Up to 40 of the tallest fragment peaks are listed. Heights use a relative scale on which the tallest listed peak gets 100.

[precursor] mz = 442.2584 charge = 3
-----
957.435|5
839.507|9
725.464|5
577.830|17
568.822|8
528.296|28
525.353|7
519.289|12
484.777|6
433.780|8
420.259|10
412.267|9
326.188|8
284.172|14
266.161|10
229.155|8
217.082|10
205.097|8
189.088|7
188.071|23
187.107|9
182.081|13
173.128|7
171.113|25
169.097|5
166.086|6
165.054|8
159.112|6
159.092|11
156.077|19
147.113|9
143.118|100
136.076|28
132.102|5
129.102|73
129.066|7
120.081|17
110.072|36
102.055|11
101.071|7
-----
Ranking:
- GIVSENSLIKHK [99%]
Modifications: none; Chemical formula: C58H101N17O18; Precursor error: +1.7 ppm; Intensity explained: 69%; Cleavages seen: 9 of 11; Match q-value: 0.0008; Source protein: V-type proton ATPase catalytic subunit A (ATP6V1A, P38606); Location: 154-165; Organism: Homo sapiens; Neutral mass: 1323.753 Da; Specificity: one end was not made by the enzyme; Order not fixed by the main ion series: G1-I2, S7-L8
Ion assignments:
102.06,Imm-E
110.07,Imm-H
129.10,y1-H2O
143.12,a2
147.11,y1
159.11,int VS-CO
169.10,int VS-H2O
171.11,b2
187.11,int VS
189.09,int SE-CO
217.08,int SE
266.16,y2-H2O
284.17,y2
412.27,y3
420.26,y7²⁺
484.78,y8²⁺
519.29,y9-H2O²⁺
525.35,y4
528.30,y9²⁺
568.82,y10-H2O²⁺
577.83,y10²⁺
725.46,y6
839.51,y7

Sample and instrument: Source species: Homo sapiens. Recorded for this sample: material: prefrontal cortex, sarkosyl-insoluble filament extract; clinical group: FTLD-TDP type C; extract: sarkosyl-insoluble, chymotrypsin digest; fraction: 4. Digestion was done with chymotrypsin. Fragment spectra were generated by HCD and measured on Q Exactive Plus.